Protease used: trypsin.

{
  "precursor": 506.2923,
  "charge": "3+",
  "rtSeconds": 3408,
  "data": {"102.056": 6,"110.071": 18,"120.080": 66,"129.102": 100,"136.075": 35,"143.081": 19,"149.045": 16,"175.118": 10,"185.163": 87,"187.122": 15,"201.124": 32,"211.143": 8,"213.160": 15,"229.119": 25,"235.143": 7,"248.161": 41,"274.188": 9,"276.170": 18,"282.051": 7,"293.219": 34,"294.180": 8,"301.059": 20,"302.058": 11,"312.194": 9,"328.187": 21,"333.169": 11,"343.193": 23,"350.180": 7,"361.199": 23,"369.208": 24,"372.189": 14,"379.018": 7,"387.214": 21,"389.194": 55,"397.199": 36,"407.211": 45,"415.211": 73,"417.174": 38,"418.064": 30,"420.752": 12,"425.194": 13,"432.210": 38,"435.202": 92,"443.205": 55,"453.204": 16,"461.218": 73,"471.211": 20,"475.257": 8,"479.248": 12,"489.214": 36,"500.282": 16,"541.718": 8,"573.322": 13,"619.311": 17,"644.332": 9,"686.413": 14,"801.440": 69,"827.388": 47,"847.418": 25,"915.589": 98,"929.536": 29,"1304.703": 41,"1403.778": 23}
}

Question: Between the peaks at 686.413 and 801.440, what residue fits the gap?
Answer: The match is aspartate (D): gap 115.027, residue mass 115.027.

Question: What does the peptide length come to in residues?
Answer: The peptide is 13 residues long.

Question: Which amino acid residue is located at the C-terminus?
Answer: Lysine (K)

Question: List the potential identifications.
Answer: IVDLFKDLDPLTK 99%

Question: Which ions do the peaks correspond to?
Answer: 120.080: imm F, 129.102: y1-H2O, 185.163: a2, 213.160: b2, 248.161: y2, 294.180: PLT-H2O internal, 312.194: PLT internal, 328.187: b3, 475.257: VDLF internal, 500.282: p-H2O^3+, 573.322: y5, 686.413: y6, 801.440: y7, 929.536: y8, 1304.703: y11, 1403.778: y12

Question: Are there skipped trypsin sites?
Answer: Uncut after K6; total 1.

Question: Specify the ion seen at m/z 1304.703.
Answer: m/z 1304.703: y11, the last 11 residues (DLFKDLDPLTK), charge 1+.